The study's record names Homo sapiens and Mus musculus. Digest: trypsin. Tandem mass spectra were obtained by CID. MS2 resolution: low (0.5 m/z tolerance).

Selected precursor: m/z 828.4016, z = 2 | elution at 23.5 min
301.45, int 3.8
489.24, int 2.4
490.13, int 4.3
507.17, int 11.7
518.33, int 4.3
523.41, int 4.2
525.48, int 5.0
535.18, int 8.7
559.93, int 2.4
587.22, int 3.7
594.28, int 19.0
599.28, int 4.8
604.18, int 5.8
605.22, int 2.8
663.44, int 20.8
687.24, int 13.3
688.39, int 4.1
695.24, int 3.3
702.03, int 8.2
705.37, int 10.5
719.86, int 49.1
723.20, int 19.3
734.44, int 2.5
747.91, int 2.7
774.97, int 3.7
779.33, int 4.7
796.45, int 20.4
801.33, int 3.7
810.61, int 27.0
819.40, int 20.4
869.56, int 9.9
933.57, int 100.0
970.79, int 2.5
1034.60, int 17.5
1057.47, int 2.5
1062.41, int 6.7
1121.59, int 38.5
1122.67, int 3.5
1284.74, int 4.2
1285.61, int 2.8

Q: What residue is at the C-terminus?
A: Lysine, i.e. K.

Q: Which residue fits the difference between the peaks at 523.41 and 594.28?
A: The spacing of 70.87 matches alanine (A), whose residue mass is 71.04.

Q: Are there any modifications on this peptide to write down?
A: Yes. On the peptide: carbamidomethylation on C1, oxidation on M12 and a TMT 6/10/11-plex tag on K13.

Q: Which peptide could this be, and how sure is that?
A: C(cam)GPGYSTPLEAM(ox)K(tmt)
Conf.: 0.99

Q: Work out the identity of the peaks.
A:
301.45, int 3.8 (n/a)
489.24, int 2.4 (n/a)
490.13, int 4.3 (n/a)
507.17, int 11.7 (a5)
518.33, int 4.3 (n/a)
523.41, int 4.2 (y2)
525.48, int 5.0 (n/a)
535.18, int 8.7 (b5)
559.93, int 2.4 (n/a)
587.22, int 3.7 (n/a)
594.28, int 19.0 (y3)
599.28, int 4.8 (n/a)
604.18, int 5.8 (b6-H2O)
605.22, int 2.8 (b6-H2O isotope)
663.44, int 20.8 (n/a)
687.24, int 13.3 (n/a)
688.39, int 4.1 (n/a)
695.24, int 3.3 (a7)
702.03, int 8.2 (n/a)
705.37, int 10.5 (y4-H2O or b7-H2O)
719.86, int 49.1 (y11++)
723.20, int 19.3 (b7 or y4)
734.44, int 2.5 (n/a)
747.91, int 2.7 (n/a)
774.97, int 3.7 (n/a)
779.33, int 4.7 (n/a)
796.45, int 20.4 (n/a)
801.33, int 3.7 (n/a)
810.61, int 27.0 (n/a)
819.40, int 20.4 (n/a)
869.56, int 9.9 (n/a)
933.57, int 100.0 (y6)
970.79, int 2.5 (n/a)
1034.60, int 17.5 (y7)
1057.47, int 2.5 (n/a)
1062.41, int 6.7 (b10)
1121.59, int 38.5 (y8)
1122.67, int 3.5 (y8 isotope)
1284.74, int 4.2 (y9)
1285.61, int 2.8 (y9 isotope)

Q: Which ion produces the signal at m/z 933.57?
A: The peak at m/z 933.57 is assigned to y6, which represents the last 6 residues (PLEAMK), charge 1+.

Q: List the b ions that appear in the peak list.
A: b5 and b10.